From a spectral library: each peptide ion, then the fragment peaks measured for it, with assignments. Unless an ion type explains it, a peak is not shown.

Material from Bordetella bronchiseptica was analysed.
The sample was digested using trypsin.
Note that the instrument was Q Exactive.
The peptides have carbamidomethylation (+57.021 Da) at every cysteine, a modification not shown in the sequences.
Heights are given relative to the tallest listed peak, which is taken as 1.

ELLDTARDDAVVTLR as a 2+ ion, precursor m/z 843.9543
(102.055 0.124) = a1
(112.087 0.076) = immonium R-17
(158.092 0.142) = y1-17
(159.078 0.063) = int(DA-28)
(173.129 0.061) = int(VT-28)
(175.119 1.000) = y1
(183.113 0.070) = int(VT-18)
(187.072 0.061) = int(DA)
(201.123 0.125) = int(VT)
(215.139 0.566) = a2
(225.123 0.114) = b2-18
(229.117 0.204) = int(LD)
(243.134 0.387) = b2
(271.177 0.138) = y2-17
(288.204 0.095) = y2
(372.224 0.133) = y3-17
(389.251 0.119) = y3
(488.318 0.105) = y4
(608.837 0.672) = y11^2
(658.425 0.352) = y6
(773.450 0.189) = y7
(779.435 0.114) = y14^2
(834.951 0.419) = precursor-18^2
(888.480 0.117) = y8
(914.457 0.106) = b8
(1027.557 0.098) = y9-17
(1029.485 0.268) = b9
(1098.594 0.075) = y10-17
(1100.525 0.087) = b10
(1298.665 0.140) = b12
(1314.673 0.108) = y12-17
(1427.738 0.093) = y13-17
(1512.790 0.078) = b14
How sure: 99%

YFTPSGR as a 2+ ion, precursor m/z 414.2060
(112.087 0.044) = immonium R-17
(120.081 0.506) = immonium F
(136.076 1.000) = immonium Y
(157.097 0.020) = int(PS-28)
(158.092 0.066) = y1-17
(171.113 0.034) = int(TP-28)
(175.119 0.162) = y1
(181.097 0.021) = int(TP-18)
(185.092 0.029) = int(PS)
(199.108 0.012) = int(TP)
(208.616 0.041) = y4^2
(215.114 0.022) = y2-17
(224.102 0.012) = int(PSG-18)
(231.114 0.013) = int(FT-18)
(232.141 0.027) = y2
(242.112 0.010) = int(PSG)
(249.123 0.034) = int(FT)
(250.133 0.015) = y5-18^2
(259.140 0.025) = y5^2
(283.144 0.359) = a2
(302.147 0.021) = y3-17
(311.139 0.068) = b2
(319.172 0.068) = y3
(323.669 0.014) = y6-18^2
(398.215 0.016) = y4-18
(399.197 0.054) = y4-17
(416.225 0.312) = y4
(499.259 0.014) = y5-18
(500.251 0.017) = y5-17
(517.274 0.265) = y5
(646.331 0.040) = y6-18
(664.341 0.076) = y6
How sure: 99%

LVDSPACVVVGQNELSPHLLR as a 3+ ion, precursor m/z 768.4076
(101.071 0.094) = immonium Q
(102.055 0.081) = immonium E
(110.071 0.079) = immonium H
(133.043 0.103) = immonium C(cam)
(175.119 0.211) = y1
(185.165 1.000) = a2
(213.159 0.354) = b2
(238.118 0.107) = int(SPA-18)
(256.129 0.046) = int(SPA)
(269.676 0.049) = y4^2
(288.203 0.127) = y2
(318.202 0.057) = y5^2
(328.186 0.163) = b3
(329.127 0.336) = int(PAC)
(331.141 0.056) = int(ACV)
(359.174 0.124) = int(CVV)
(371.156 0.068) = int(DSPA)
(401.286 0.090) = y3
(415.218 0.066) = b4
(416.159 0.039) = int(SPAC)
(428.196 0.256) = int(PACV)
(527.264 0.193) = int(PACVV)
(538.347 0.049) = y4
(618.372 0.040) = y5-17
(626.334 0.068) = int(PACVVV)
(635.398 0.432) = y5
(722.430 0.334) = y6
(835.514 0.248) = y7
(842.406 0.043) = b8
(964.557 0.097) = y8
(1078.600 0.170) = y9
(1206.654 0.058) = y10
(1246.653 0.067) = y11-17
(1263.680 0.410) = y11
(1362.748 0.248) = y12
(1461.817 0.128) = y13
How sure: 99%

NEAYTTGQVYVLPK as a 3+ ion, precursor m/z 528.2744
(101.071 0.112) = immonium Q
(102.055 0.477) = immonium E
(129.103 0.391) = y1-18
(130.086 0.141) = y1-17
(136.076 0.866) = immonium Y
(147.113 0.406) = y1
(216.099 0.100) = a2
(226.081 0.131) = b2-18
(226.154 0.148) = y2-18
(244.092 0.295) = b2
(244.165 1.000) = y2
(315.128 0.269) = b3
(339.239 0.154) = y3-18
(357.248 0.246) = y3
(362.207 0.086) = int(VYV)
(619.381 0.166) = y5
(718.451 0.135) = y6
How sure: 99%

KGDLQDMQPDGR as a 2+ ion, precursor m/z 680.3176
(101.071 0.156) = immonium Q
(175.119 0.397) = y1
(186.124 0.153) = b2
(232.140 1.000) = y2
(444.221 0.250) = y4
(703.321 0.283) = y6
(818.351 0.252) = y7
(946.411 0.180) = y8
(1231.524 0.235) = y11
How sure: 99%